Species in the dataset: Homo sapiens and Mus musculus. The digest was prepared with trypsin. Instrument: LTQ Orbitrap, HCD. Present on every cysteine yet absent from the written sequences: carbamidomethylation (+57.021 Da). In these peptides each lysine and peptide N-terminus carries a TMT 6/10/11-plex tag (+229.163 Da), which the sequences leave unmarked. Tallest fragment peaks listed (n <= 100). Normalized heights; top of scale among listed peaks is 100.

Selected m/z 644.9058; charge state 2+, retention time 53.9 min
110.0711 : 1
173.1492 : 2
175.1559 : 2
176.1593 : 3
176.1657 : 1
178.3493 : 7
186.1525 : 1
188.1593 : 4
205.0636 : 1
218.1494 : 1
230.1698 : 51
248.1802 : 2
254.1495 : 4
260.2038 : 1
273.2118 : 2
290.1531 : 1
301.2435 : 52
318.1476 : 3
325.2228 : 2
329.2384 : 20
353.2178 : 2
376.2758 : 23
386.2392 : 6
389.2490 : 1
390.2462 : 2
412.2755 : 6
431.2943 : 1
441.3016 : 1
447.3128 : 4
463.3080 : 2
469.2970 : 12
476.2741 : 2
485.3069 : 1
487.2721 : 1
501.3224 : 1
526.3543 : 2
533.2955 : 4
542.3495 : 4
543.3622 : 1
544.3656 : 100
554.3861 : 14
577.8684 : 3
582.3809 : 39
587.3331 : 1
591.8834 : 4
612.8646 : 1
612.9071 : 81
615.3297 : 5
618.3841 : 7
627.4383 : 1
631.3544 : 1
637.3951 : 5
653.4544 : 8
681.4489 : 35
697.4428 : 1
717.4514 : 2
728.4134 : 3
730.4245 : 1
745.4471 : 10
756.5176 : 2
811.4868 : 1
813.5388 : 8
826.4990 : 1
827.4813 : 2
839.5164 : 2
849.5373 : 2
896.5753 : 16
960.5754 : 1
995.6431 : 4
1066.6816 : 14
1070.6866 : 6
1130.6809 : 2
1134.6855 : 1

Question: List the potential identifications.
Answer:
1. VM[Oxidation]GLVPAK (almost certain)

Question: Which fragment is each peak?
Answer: 230.1698 is whole tag, 301.2435 is a1, 318.1476 is int M[Oxidation]GL, 329.2384 is b1, 376.2758 is y1, 412.2755 is b2-CH4SO, 447.3128 is y2, 469.2970 is b3-CH4SO, 476.2741 is b2, 526.3543 is y3-H2O, 533.2955 is b3, 544.3656 is y3, 582.3809 is b4-CH4SO, 612.9071 is precursor-CH4SO(2+), 681.4489 is b5-CH4SO, 717.4514 is a5, 745.4471 is b5, 756.5176 is y5, 813.5388 is y6, 849.5373 is b7-CH4SO, 896.5753 is y7-CH4SO, 960.5754 is y7

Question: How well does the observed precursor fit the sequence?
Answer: Computed m/z 644.9068, giving -1.5 ppm error.